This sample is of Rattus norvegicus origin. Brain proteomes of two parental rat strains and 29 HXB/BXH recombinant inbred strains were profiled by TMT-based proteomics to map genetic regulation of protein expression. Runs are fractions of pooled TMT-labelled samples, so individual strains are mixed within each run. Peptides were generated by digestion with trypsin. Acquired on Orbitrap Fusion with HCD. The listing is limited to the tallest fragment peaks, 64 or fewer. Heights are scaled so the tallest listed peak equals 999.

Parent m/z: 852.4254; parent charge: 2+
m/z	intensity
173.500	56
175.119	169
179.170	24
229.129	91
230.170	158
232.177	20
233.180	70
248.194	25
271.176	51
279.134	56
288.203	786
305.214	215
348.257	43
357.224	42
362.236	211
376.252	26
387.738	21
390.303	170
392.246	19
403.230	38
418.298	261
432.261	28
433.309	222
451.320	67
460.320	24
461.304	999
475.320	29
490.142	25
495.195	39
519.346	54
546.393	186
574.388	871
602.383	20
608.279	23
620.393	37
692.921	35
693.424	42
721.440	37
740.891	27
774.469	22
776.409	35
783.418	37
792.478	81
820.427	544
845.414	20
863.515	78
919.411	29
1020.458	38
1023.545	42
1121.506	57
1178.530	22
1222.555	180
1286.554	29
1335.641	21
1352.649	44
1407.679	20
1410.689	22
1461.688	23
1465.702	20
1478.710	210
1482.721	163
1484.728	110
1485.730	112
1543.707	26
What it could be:
#1 (+304.21)-ITTTAAC(+57.02)M(+15.99)MDLR, 0.50
#2 (+304.21)-ITTTAAC(+57.02)MM(+15.99)DLR, 0.50
Too few site-determining ions to place the modification firmly.
Measured neutral mass: 1702.836 Da
What each peak is under the best match: 175.119 [y1] | 288.203 [y2] | 403.230 [y3] | 1286.554 [y11] | 418.298 [b1] | 519.346 [b2] | 620.393 [b3] | 721.440 [b4] | 792.478 [b5] | 863.515 [b6] | 1023.545 [b7] | 271.176 [y2-NH3] | 919.411 [y8-CH4SO] | 1020.458 [y9-CH4SO] | 1121.506 [y10-CH4SO] | 1222.555 [y11-CH4SO] | 602.383 [b3-H2O] | 774.469 [b5-H2O] | 1352.649 [b10-CH4SO] | 390.303 [a1] | 820.427 [p-CH4SO++] | 305.214 [tag ion]